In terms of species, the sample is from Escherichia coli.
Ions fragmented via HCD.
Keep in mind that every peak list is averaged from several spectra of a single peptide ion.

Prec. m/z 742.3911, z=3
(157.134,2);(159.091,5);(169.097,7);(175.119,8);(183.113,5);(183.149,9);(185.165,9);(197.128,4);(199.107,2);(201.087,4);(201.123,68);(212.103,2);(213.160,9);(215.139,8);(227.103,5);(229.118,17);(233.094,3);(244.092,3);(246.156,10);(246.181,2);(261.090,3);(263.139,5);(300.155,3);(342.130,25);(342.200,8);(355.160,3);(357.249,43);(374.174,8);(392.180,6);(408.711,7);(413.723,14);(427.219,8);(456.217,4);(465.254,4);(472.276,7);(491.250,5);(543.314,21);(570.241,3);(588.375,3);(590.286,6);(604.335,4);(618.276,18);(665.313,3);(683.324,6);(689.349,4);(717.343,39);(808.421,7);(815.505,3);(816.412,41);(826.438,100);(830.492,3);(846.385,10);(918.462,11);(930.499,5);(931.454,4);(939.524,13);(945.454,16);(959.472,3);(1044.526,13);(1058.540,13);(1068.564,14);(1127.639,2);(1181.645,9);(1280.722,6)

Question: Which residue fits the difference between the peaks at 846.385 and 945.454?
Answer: The spacing comes out at 99.069. That corresponds to valine (V), residue mass 99.068.

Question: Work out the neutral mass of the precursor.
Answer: It is 2224.151 Da, since (m/z − 1.00728) × 3 gives that value.

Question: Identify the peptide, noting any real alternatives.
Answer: DLPEDIYVVIEIPAN[Deamidated]ADPIK
Chance of being right: 0.99

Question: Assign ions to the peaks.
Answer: y3 357.249, y4 472.276, y5 543.314, y8 826.438, y8(2+) 413.723, y9 939.524, y10 1068.564, y11 1181.645, y12 1280.722, b2 229.118, b5 570.241, b6 683.324, b7 846.385, b8 945.454, b9 1044.526, y8-H2O 808.421, b6-H2O 665.313, a2 201.123, PA internal 169.097, VI-CO internal 185.165, PE-CO internal 199.107, VI internal 213.160, PE internal 227.103, YV internal 263.139, PED internal 342.130, VIE internal 342.200, PAN[Deamidated]A internal 355.160, DIY internal 392.180, DIYV internal 491.250, PEDIY internal 618.276, PEDIYV internal 717.343

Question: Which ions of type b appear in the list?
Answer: b2, b5, b6, b7, b8 and b9.

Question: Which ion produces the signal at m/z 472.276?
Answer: Ion: y4. m/z: 472.276. Corresponds to the last 4 residues (DPIK), charge 1+.

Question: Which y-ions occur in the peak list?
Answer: y3, y4, y5, y8, y9, y10, y11 and y12.

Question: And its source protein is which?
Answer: Inorganic pyrophosphatase (ppa, P0A7A9), residues 11 to 30.